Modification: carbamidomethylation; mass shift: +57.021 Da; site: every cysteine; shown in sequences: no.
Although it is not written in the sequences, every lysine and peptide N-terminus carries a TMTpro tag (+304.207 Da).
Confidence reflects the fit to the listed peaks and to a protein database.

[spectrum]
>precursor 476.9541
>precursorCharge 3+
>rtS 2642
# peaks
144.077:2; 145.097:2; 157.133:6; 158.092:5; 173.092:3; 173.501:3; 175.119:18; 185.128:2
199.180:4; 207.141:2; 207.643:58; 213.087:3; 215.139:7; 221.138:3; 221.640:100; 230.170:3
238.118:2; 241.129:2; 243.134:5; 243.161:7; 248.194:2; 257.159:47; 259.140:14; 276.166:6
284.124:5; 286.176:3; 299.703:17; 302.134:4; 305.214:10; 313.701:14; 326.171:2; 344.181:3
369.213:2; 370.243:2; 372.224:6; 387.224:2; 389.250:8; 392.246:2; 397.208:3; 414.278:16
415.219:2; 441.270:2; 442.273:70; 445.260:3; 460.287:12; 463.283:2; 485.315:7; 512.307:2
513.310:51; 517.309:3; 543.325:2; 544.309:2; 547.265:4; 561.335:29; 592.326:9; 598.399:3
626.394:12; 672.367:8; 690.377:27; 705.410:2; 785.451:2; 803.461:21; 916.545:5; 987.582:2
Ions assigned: 145.097: internal TA-CO; 157.133: internal AL-CO; 158.092: y1-NH3; 173.092: internal TA; 175.119: y1; 185.128: internal AL; 215.139: internal LT; 221.640: b1++; 243.134: internal LE; 257.159: b2++; 259.140: y2-NH3; 276.166: y2; 284.124: internal ETA-H2O; 286.176: internal TAL; 302.134: internal ETA; 305.214: cleaved tag; 313.701: b3++; 326.171: internal LET-H2O; 344.181: internal LET; 370.243: b4++; 372.224: y3-NH3; 387.224: internal TALT; 389.250: y3; 414.278: a1; 415.219: internal LETA; 442.273: b1; 460.287: y4; 485.315: a2; 513.310: b2; 543.325: y5-H2O; 544.309: y5-NH3; 561.335: y5; 598.399: a3; 626.394: b3; 672.367: y6-H2O; 690.377: y6; 785.451: y7-H2O; 803.461: y7; 916.545: y8; 987.582: y9
Matches:
  HALLETALTR - 99%
Modifications: only the fixed ones; Precursor error: -1.1 ppm; Intensity explained: 79%; Cleavages seen: 9 of 9; Species: Rattus norvegicus; Precursor neutral mass: 1427.840 Da; Stretches of unproven order: none

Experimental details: Taxon: Rattus norvegicus. Conditions of this sample: material: whole brain. Enzyme: trypsin. MS instrument: Orbitrap Fusion | fragmentation: HCD.